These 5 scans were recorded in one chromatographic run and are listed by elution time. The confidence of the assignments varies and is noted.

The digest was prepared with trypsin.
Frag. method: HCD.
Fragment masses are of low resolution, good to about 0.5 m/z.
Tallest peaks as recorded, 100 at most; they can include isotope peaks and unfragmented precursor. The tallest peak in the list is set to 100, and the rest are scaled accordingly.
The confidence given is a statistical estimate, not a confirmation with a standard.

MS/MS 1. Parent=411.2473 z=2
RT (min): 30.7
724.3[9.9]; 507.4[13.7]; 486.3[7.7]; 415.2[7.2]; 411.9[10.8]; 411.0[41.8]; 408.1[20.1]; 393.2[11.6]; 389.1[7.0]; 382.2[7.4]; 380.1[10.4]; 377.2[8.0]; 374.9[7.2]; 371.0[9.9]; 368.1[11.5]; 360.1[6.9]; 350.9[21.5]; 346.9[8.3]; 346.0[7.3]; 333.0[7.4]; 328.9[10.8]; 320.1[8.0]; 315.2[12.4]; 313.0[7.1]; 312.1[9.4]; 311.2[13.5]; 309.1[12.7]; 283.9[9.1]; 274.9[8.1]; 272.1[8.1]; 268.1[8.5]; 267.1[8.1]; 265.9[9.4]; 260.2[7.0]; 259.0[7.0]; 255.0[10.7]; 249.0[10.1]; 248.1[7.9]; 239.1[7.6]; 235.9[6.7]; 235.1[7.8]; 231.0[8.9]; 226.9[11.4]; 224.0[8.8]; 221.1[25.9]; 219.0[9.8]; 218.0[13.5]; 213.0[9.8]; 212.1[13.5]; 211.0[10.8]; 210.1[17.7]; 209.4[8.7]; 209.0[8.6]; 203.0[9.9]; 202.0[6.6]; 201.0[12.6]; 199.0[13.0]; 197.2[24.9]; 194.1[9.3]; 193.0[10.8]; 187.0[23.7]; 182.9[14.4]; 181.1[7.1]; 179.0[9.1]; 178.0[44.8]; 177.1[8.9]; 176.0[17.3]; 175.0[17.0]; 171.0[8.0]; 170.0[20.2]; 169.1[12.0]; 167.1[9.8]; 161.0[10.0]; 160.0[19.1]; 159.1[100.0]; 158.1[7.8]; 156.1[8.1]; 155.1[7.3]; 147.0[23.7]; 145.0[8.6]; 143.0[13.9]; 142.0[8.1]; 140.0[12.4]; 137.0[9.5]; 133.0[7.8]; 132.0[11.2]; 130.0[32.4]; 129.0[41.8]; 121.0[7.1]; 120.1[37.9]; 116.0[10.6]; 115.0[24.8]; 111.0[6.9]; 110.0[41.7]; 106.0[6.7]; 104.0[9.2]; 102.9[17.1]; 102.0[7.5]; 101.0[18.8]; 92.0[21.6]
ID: PPNVVPAK - 85%
PTMs: none | Elemental formula: C38H64N10O10 | Cleavages seen: 6 of 7 | Observed mass: 820.480 Da
Annotation: y1-H2O at 129.0 | y1 at 147.0 | b4 at 408.1 | b5 at 507.4 | y2 at 218.0 | b3 at 309.1 | y3 at 315.2 | y7 at 724.3 | a2 at 167.1

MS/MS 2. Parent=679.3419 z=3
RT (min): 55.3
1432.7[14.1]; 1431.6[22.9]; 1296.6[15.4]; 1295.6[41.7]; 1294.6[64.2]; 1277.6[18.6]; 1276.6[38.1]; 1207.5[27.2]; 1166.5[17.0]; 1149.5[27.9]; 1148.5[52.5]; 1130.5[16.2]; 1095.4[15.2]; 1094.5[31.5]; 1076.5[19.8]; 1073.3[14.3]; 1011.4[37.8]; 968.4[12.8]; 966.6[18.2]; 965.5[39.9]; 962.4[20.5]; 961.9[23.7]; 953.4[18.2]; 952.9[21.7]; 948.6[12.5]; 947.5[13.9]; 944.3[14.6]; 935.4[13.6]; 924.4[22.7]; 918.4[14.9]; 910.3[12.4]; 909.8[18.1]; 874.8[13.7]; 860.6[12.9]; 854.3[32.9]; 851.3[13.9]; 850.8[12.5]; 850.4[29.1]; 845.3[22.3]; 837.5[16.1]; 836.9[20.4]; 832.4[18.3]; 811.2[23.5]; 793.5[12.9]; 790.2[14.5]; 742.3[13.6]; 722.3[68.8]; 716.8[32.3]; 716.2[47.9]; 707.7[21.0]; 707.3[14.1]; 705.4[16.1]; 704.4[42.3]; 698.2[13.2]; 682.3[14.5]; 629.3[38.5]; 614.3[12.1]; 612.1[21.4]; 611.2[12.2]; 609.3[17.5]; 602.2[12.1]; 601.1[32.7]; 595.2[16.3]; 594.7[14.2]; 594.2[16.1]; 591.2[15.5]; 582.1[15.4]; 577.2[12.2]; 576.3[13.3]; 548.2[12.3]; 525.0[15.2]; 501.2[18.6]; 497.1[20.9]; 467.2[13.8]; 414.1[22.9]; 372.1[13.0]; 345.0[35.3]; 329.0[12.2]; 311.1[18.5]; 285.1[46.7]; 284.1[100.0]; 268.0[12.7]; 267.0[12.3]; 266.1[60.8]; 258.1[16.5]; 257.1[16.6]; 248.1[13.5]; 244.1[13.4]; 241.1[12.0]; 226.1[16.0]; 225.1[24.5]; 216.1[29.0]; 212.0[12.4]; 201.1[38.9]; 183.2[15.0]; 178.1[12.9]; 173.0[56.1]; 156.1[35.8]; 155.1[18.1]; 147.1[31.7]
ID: LSQEFHSLEDKLD[Dehydrated]LDHK - 45%; alternatively LSQEFHSLEDKLDLD[Dehydrated]HK - 40%
These differ only in where the modification sits.
Observed mass: 2035.004 Da
Annotation under the best match: y2 at 284.1 | y6 at 722.3 | y11 at 1294.6 | y2-H2O at 266.1 | a2 at 173.0 | y12^2+ at 716.2 | y6-H2O at 704.4 | y11 isotope at 1295.6 | y8 at 965.5 | b2 at 201.1 | y14^2+ at 854.3 | y1 at 147.1 | y9 at 1094.5 | y7 at 850.4 | y10 at 1207.5 | y16^2+ at 961.9 | b8-H2O at 924.4 | b3-H2O at 311.1 | y7-H2O at 832.4 | y8 isotope at 966.6 | y5 at 609.3 | y5-H2O at 591.2 | y9 isotope at 1095.4 | y15^2+ at 918.4 | y13^2+ at 790.2 | b6 at 742.3 | y9^2+ at 548.2

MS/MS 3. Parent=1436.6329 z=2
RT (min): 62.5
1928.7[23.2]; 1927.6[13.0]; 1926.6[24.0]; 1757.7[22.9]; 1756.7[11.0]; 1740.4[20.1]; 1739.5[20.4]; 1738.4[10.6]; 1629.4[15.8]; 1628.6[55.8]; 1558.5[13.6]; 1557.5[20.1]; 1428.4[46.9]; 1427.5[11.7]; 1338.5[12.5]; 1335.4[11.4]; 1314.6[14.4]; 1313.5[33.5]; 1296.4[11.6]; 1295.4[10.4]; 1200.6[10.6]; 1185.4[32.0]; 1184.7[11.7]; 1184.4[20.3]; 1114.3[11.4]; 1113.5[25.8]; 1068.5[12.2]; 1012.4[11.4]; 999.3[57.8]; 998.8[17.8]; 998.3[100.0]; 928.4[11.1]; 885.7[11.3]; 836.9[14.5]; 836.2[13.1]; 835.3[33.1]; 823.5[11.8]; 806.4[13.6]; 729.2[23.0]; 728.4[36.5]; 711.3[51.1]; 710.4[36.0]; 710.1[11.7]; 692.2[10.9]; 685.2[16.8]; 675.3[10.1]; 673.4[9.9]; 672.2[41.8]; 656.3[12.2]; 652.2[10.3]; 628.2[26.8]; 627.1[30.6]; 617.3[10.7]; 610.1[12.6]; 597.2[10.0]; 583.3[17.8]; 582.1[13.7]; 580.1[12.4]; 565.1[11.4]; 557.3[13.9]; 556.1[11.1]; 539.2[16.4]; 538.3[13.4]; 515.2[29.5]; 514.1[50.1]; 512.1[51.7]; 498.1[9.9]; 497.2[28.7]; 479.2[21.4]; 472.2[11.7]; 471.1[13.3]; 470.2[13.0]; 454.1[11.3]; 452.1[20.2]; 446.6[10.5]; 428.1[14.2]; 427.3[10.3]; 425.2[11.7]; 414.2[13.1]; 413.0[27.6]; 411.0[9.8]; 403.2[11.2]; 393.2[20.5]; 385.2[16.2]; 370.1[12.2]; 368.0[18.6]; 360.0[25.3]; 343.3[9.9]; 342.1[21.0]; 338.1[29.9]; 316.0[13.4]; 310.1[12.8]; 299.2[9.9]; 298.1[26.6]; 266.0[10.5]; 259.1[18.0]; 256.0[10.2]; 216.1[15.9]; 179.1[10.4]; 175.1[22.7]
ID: SGNTATLTISGLQAEDEADYYC[Carbamidomethyl]SS[Formyl]YK - 80%; alternatively SGNTATLTISGLQAEDEADYYC[Carbamidomethyl]S[Formyl]SYK - 5%
These differ only in where the modification sits.
Observed mass: 2871.251 Da
Annotation under the best match: y7 at 998.3 | y13 at 1628.6 | y4 at 512.1 | b6-H2O at 514.1 | y11 at 1428.4 | y5 at 672.2 | b8-H2O at 728.4 | y10 at 1313.5 | y6 at 835.3 | b7-H2O at 627.1 | b5-H2O at 413.0 | y8 at 1113.5 | b4 at 360.0 | y16 at 1926.6 | b4-H2O at 342.1 | y14-NH3 at 1739.5 | y9 at 1184.4 | y12 at 1557.5 | y14-NH3 isotope at 1740.4 | b3 at 259.1 | y13 isotope at 1629.4 | y10 isotope at 1314.6 | y12 isotope at 1558.5 | y6 isotope at 836.2 | y16 isotope at 1927.6 | y2 at 310.1 | prec-H2O^2+ at 1427.5 | y3 at 425.2 | y10-NH3 at 1296.4 | y8 isotope at 1114.3 | a5 at 403.2 | b10-H2O at 928.4 | y14 at 1756.7 | a7 at 617.3 | y10-H2O at 1295.4 | y5 isotope at 673.4

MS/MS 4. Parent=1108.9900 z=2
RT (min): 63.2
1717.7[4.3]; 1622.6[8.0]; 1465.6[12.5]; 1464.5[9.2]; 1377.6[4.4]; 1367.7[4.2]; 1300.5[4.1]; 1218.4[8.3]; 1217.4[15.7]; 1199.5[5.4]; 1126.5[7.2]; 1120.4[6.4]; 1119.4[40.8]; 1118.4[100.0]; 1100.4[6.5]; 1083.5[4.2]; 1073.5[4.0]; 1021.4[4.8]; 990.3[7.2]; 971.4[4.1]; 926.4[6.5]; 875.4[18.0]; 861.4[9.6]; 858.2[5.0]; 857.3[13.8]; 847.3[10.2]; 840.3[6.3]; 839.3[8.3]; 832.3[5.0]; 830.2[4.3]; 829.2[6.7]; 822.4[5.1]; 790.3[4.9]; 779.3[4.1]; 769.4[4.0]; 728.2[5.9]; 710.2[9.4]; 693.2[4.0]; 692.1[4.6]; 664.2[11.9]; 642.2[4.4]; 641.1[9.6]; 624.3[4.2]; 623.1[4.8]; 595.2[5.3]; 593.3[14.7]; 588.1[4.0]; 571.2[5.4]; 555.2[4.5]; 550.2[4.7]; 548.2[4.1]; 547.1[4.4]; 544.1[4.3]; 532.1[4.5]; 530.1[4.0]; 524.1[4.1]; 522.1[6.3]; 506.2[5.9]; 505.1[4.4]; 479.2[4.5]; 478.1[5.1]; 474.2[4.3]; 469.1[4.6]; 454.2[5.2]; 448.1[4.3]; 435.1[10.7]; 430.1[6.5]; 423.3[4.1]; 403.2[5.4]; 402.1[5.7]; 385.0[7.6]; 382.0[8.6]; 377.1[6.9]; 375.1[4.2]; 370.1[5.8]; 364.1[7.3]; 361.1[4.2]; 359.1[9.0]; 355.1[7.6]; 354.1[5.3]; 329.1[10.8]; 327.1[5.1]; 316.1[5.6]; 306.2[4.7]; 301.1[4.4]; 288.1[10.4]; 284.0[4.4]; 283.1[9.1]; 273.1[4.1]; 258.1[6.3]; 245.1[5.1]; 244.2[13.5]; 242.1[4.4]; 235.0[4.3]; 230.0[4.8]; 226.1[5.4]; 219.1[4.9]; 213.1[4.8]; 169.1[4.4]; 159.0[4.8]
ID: AAASFFSASC[Carbamidomethyl]VPC[Carbamidomethyl]AD[Dehydrated]QSSFPK - 50%; alternatively AAASFFSASC[Carbamidomethyl]VPC[Carbamidomethyl]ADQS[Dehydrated]SFPK - 35%; alternatively AAASFFSASC[Carbamidomethyl]VPC[Carbamidomethyl]ADQSS[Dehydrated]FPK - 5%
These differ only in where the modification sits.
Observed mass: 2215.965 Da
Annotation under the best match: y10 at 1118.4 | y10 isotope at 1119.4 | y11 at 1217.4 | y2 at 244.2 | b7-H2O at 664.2 | y8 at 861.4 | y13 at 1464.5 | b4-H2O at 283.1 | y11 isotope at 1218.4 | y15 at 1622.6 | b5-H2O at 430.1 | y2-H2O at 226.1 | y11-H2O at 1199.5 | b6 at 595.2 | y4 at 478.1 | b9-H2O at 822.4 | y7 at 790.3 | y9 at 1021.4 | b4 at 301.1 | y12 at 1377.6 | b5 at 448.1 | a4 at 273.1 | y20^2+ at 1073.5

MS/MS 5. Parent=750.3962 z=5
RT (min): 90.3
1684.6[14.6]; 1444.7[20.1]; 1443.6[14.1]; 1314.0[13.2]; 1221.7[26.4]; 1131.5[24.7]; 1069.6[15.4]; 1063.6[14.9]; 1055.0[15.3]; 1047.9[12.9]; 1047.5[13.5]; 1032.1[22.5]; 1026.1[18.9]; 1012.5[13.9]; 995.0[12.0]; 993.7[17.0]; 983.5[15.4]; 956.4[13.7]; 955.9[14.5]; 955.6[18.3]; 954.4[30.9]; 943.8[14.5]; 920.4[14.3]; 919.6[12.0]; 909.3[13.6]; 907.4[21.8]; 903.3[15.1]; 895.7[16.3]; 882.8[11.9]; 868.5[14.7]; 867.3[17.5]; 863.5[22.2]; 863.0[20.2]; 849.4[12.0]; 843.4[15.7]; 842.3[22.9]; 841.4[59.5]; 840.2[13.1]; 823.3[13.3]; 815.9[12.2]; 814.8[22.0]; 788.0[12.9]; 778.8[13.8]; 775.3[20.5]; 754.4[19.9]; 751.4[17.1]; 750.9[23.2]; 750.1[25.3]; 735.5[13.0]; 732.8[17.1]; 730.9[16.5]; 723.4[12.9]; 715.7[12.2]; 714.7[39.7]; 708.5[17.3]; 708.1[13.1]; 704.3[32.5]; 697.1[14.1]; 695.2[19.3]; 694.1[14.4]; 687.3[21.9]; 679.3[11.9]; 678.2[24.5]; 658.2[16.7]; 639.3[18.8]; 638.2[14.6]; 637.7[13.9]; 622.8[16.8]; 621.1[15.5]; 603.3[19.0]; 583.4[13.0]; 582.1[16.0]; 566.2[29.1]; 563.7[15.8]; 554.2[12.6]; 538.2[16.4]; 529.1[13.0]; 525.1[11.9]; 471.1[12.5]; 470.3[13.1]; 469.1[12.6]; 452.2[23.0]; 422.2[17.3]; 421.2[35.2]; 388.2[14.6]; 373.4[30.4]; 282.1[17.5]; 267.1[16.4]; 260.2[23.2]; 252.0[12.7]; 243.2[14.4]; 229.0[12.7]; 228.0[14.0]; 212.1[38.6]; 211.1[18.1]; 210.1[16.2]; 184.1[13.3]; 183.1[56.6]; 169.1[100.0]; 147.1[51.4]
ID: APLPNLEALHQVEIELSEHALTTDTAIHTDN[Deamidated]LLK - 95%
PTMs: deamidation on N31 | Elemental formula: C165H267N43O56 | Cleavages seen: 13 of 33 | Observed mass: 3746.945 Da
Annotation: b2 at 169.1 | y7 at 841.4 | y1 at 147.1 | y7^2+ at 421.2 | y6 at 704.3 | y8 at 954.4 | y3 at 373.4 | y2 at 260.2 | y7 isotope at 842.3 | y6-NH3 at 687.3 | y5 at 603.3 | y8 isotope at 955.6 | b3 at 282.1 | y13 at 1443.6 | y19^2+ at 1047.5 | y4-H2O at 470.3 | b7 at 735.5 | b9 at 919.6